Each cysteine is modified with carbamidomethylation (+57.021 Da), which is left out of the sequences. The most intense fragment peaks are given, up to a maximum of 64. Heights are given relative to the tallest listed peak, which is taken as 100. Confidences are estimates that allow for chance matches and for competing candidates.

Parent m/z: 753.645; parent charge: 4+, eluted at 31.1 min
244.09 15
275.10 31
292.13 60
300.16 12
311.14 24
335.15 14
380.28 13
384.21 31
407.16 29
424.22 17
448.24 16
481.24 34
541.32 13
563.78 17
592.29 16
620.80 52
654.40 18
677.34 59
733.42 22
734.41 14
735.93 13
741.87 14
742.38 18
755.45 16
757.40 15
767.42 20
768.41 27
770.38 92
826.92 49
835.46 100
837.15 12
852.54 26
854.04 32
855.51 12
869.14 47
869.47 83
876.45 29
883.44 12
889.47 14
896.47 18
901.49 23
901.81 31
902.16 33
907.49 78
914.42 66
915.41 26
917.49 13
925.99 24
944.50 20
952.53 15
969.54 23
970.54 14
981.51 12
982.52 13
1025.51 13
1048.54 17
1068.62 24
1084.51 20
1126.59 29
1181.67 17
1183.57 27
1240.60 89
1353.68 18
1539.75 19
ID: YQDTPGVK(+28.03)MIVVLGEIGGTEEYK(+28.03)ICR
Reliability: 0.80
Other possibilities: anything else (prob. 0.20)
Fragment ions:
335.15 y2
448.24 y3
767.42 y5
384.21 y5 2+
896.47 y6
1025.51 y7
563.78 y8 2+
1183.57 y9
592.29 y9 2+
1240.60 y10
620.80 y10 2+
1353.68 y11
677.34 y11 2+
741.87 y12 2+
1539.75 y13
770.38 y13 2+
826.92 y14 2+
876.45 y15 2+
925.99 y16 2+
982.52 y17 2+
835.46 y22 3+
869.14 y23 3+
907.49 y24 3+
292.13 b2
407.16 b3
275.10 b2-NH3
244.09 int QD
300.16 int LGE
541.32 int PGVK(+28.03)M
654.40 int PGVK(+28.03)MI
869.47 y23 3+ 13C

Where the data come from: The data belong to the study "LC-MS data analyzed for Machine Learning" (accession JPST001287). Taxon: Mus musculus. Sample details: strain: C57BL/6; material: liver; health: healthy adult male; extract: tryptic and Lys-C peptides; mix: light and heavy dimethyl-labelled liver digest 1:1. Digestion of the proteins employed trypsin. MS/MS acquired on Q Exactive.